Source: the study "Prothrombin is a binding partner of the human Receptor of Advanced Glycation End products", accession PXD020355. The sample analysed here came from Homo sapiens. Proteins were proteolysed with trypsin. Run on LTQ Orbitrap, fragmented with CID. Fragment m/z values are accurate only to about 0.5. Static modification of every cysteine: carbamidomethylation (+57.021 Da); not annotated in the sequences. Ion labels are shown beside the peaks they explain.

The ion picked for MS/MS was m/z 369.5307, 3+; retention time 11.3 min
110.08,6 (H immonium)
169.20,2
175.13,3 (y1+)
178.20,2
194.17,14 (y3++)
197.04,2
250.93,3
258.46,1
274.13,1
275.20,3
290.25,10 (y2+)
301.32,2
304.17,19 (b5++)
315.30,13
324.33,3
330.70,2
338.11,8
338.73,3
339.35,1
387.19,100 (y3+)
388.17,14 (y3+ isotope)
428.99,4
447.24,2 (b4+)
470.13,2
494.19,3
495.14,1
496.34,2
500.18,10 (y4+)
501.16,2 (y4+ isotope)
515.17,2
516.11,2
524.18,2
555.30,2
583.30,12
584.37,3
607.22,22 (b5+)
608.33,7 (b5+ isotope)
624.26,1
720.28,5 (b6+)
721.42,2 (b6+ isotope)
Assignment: IHPVCLPDR - almost certain
Calculated monoisotopic mass: 1105.5702 Da; Precursor mass error: +0.0 ppm; Bonds covered: 5 of 8; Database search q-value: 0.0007; Peptide ends: one end was not made by the enzyme; Order taken from the database: I1-V4